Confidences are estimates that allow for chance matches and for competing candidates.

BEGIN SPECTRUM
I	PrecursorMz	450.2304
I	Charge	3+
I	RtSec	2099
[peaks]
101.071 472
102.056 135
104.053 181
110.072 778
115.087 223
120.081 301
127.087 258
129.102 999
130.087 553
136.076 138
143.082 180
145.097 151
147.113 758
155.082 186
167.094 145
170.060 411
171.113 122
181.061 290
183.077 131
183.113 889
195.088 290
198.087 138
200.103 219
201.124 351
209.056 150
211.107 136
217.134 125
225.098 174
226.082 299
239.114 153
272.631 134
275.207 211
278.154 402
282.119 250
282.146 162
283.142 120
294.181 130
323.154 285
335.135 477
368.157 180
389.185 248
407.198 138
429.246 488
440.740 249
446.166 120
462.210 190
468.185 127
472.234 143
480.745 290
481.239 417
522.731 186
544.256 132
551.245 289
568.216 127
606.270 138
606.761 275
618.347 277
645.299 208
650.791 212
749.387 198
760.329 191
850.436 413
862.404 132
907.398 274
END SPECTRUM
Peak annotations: imm(Q) (101.071), a1 (102.056), imm(M) (104.053), y1-H2O (129.102), y1-NH3 (130.087), y1 (147.113), a2 (201.124), b2-H2O (211.107), y2 (275.207), b3-H2O (282.146), y8-H2O^2 (480.745), b5-H2O (481.239), y5 (618.347), y6 (749.387), y7 (850.436)
Candidate peptides: {"EVAAQTMDEVKK": "high"}
Molecular formula: C56H97N15O21S
Calculated mass: 1347.6704 Da
Mass error: -0.8 ppm
Matched intensity: 32%
Bond coverage: 5 of 11
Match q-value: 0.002
Source protein: Tryptophan--tRNA ligase (trpS, D8DZI2)
Position in protein: 328-339
Residues the ladder does not order: E1-Q5, D8-V10
Likely co-fragmented peptide: QNGPTAQGHFDTHEMK/4 at m/z 450.20, with y2 (278.154), y3 (407.198), y4 (544.256), y5 (645.299), y6 (760.329), y7 (907.398)

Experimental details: Sample from Segatella baroniae B14. Sample details: strain: B14; material: cells; medium: M2-B. Digestion: trypsin. MS/MS on Q Exactive HF, fragmentation by HCD.